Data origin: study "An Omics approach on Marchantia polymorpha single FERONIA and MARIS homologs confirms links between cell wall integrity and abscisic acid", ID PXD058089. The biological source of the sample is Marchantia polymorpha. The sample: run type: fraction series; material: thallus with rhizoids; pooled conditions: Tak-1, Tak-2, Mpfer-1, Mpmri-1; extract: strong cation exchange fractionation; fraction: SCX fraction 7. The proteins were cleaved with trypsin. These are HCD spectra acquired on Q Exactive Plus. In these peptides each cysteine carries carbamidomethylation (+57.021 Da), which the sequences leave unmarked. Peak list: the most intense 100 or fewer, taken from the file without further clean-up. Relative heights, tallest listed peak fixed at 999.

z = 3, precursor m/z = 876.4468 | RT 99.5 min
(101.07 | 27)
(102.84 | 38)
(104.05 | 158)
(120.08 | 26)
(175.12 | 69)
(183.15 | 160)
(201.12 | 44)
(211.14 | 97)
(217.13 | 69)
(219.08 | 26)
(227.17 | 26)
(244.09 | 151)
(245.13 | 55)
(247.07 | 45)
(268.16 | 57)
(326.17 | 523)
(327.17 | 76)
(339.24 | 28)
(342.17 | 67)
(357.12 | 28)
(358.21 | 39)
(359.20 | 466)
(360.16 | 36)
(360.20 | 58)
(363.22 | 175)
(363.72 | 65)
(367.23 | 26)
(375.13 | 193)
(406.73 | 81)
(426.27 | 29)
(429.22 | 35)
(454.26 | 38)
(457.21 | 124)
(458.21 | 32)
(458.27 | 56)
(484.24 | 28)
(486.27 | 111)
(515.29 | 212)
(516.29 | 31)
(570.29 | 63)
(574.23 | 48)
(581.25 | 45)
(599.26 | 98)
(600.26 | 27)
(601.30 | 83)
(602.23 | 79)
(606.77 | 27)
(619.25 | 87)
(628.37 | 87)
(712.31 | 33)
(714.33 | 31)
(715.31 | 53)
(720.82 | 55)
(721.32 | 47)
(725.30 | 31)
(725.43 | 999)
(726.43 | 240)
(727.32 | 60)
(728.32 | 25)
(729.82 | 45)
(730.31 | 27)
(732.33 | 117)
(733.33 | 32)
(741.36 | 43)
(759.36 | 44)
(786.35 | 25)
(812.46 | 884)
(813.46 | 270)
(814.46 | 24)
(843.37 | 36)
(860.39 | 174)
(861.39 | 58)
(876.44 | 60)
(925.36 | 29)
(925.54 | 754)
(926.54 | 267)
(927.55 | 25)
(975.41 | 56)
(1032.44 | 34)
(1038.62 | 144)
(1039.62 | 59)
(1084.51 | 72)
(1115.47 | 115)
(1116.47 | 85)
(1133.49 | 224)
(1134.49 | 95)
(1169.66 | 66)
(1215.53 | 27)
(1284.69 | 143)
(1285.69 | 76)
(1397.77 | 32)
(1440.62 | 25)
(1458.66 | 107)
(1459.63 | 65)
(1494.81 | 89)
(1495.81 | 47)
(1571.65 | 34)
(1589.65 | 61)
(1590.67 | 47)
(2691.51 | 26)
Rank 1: QDMPFLQDGTPIDMILSPLGVPSR (0.99)
Elemental formula: C116H187N29O36S2; Error: +1.9 ppm; Intensity explained: 87%; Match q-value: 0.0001; Residues whose order the peaks leave open: Q1-D2, P4-F5, P22-S23
Assignments:
y7: 725.43
y8: 812.46
y9: 925.54
internal PID: 326.17
y3: 359.20
y8 13C: 813.46
y9 13C: 926.54
y7 13C: 726.43
b10: 1133.49
y5: 515.29
b3: 375.13
y7++: 363.22
b7: 860.39
internal PI-CO: 183.15
immonium M: 104.05
b2: 244.09
y10: 1038.62
y12: 1284.69
internal PIDM: 457.21
b6: 732.33
b10-H2O: 1115.47
internal PFLQ: 486.27
b13: 1458.66
internal PI: 211.14
b10 13C: 1134.49
y14: 1494.81
y6: 628.37
b5: 619.25
b10-H2O 13C: 1116.47
y8++: 406.73
b5-NH3: 602.23
y12 13C: 1285.69
internal PID 13C: 327.17
y1: 175.12
y3-NH3: 342.17
y11: 1169.66
y7++ 13C: 363.72
internal PIDMI: 570.29
parent+++: 876.44
y10 13C: 1039.62
b7 13C: 861.39
y3 13C: 360.20
internal PLG: 268.16
b8: 975.41
y4: 458.27
y2-NH3: 245.13
b6-NH3: 715.31
y14 13C: 1495.81
internal DM: 247.07
internal LS: 201.12
internal PFL: 358.21
b7-NH3: 843.37
internal IDM: 360.16
b9: 1032.44
internal PIDM 13C: 458.21
y13: 1397.77
b6 13C: 733.33
b6-H2O: 714.33
y5 13C: 516.29
b3-H2O: 357.12
a1: 101.07
internal PLGV: 367.23
immonium F: 120.08
internal IL: 227.17
internal DM-CO: 219.08
b13-H2O: 1440.62
y9 13C2: 927.55
y8 13C2: 814.46